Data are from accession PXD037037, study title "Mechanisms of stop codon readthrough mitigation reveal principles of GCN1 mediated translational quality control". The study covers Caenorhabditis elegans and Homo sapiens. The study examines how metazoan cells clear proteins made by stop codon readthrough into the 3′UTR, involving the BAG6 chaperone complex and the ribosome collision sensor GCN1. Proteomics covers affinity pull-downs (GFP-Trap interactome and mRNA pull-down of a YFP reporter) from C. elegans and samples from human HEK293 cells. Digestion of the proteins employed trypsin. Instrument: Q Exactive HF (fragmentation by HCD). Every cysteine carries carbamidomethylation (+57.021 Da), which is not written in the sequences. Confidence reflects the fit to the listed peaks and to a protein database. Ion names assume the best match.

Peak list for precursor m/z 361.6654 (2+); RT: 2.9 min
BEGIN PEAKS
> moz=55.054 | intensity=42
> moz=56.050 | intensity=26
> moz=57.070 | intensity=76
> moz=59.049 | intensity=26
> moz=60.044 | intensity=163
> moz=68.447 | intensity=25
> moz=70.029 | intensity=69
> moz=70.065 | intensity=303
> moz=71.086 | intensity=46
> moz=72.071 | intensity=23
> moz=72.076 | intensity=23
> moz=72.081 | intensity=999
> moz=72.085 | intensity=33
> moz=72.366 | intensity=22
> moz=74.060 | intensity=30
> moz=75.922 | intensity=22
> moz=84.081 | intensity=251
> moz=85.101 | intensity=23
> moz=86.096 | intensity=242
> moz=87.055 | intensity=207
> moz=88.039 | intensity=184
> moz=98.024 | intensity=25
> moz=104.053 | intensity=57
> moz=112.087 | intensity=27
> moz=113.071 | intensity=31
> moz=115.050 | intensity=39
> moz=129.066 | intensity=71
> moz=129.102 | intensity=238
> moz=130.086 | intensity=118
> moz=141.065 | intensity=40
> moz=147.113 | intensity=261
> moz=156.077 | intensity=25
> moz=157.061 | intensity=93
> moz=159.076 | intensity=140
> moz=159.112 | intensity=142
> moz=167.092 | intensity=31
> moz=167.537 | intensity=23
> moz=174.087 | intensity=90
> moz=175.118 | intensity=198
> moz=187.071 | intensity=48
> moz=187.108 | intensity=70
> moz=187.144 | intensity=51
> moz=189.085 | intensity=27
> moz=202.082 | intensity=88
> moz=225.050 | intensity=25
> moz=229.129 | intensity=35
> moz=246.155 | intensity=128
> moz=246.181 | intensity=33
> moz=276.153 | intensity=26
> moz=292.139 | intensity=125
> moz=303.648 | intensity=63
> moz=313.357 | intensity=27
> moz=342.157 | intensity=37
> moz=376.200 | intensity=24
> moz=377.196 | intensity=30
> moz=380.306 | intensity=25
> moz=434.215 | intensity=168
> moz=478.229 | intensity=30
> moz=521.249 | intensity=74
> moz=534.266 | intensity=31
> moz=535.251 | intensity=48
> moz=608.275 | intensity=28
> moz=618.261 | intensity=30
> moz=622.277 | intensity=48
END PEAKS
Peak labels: 175.118: y1 +R; 246.155: y2 +A; 377.196: y3 +M; 434.215: y4 +G; 521.249: y5 +S; 608.275: y6 +S; 202.082: b2 +NS; 229.129: y2-NH3; 87.055: a1; 174.087: a2; 60.044: imm S; 104.053: imm M; 112.087: imm R-NH3
Sequences that fit:
1. NSSGMAR | near certain, 99%
Theoretical neutral mass: 721.3177 Da | Precursor mass error: -2.0 ppm | Matched intensity: 22% | Bonds covered: 6 of 6 | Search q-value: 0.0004 | From protein: Protein DEK (DEK, P35659) | Protein positions: 209-215 | Organism: Homo sapiens | Neutral mass: 721.316 Da | Order taken from the database: none